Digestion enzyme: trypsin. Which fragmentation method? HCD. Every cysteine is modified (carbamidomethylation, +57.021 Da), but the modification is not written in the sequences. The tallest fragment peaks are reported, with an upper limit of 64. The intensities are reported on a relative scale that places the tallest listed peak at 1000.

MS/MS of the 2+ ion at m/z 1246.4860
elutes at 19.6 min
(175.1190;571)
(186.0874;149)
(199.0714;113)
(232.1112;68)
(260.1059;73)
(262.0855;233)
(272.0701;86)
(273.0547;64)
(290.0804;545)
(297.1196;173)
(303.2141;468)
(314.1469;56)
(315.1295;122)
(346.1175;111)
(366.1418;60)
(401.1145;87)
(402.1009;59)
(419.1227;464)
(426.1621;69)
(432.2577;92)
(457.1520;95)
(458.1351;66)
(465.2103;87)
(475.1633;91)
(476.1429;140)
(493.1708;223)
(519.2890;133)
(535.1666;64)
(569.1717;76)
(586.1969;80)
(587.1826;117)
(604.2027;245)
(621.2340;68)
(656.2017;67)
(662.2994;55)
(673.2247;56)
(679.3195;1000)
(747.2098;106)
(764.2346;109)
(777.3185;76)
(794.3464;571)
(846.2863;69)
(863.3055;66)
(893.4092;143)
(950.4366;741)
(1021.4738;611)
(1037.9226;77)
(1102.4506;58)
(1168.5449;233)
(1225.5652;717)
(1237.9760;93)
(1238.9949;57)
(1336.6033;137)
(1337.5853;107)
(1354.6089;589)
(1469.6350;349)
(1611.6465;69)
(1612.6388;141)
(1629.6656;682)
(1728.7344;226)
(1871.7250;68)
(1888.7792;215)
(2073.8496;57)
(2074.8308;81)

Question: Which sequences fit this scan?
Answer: CEEGQCVCDEGFAGVDCSEKR
Posterior probability: 99%

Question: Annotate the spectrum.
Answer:
| m/z | ion |
|---|---|
| 679.3195 | y5 |
| 950.4366 | y8 |
| 1225.5652 | y11 |
| 1629.6656 | y14 |
| 1021.4738 | y9 |
| 1354.6089 | y12 |
| 794.3464 | y6 |
| 175.1190 | y1 |
| 290.0804 | b2 |
| 303.2141 | y2 |
| 419.1227 | b3 |
| 1469.6350 | y13 |
| 604.2027 | b5 |
| 262.0855 | a2 |
| 1168.5449 | y10 |
| 1728.7344 | y15 |
| 1888.7792 | y16 |
| 297.1196 | int. EGQ-18 |
| 186.0874 | int. GQ |
| 893.4092 | y7 |
| 1612.6388 | y14-17 |
| 476.1429 | b4 |
| 1336.6033 | y12-18 |
| 519.2890 | y4 |
| 315.1295 | int. EGQ |
| 587.1826 | b5-17 |
| 346.1175 | int. GQC |
| 764.2346 | b6 |
| 1337.5853 | y12-17 |
| 747.2098 | b6-17 |
| 1237.9760 | precursor-17(2+) |
| 432.2577 | y3 |
| 475.1633 | int. EGQC |
| 401.1145 | b3-18 |
| 272.0701 | b2-18 |
| 586.1969 | b5-18 |
| 777.3185 | y6-17 |
| 260.1059 | int. CV |
| 1611.6465 | y14-18 |
| 232.1112 | int. CV-28 |
| 1871.7250 | y16-17 |
| 458.1351 | b4-18 |
| 863.3055 | b7 |
| 535.1666 | int. CVCD |
| 2073.8496 | y18 |
| 662.2994 | y5-17 |

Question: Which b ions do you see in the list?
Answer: b2, b3, b4, b5, b6 and b7.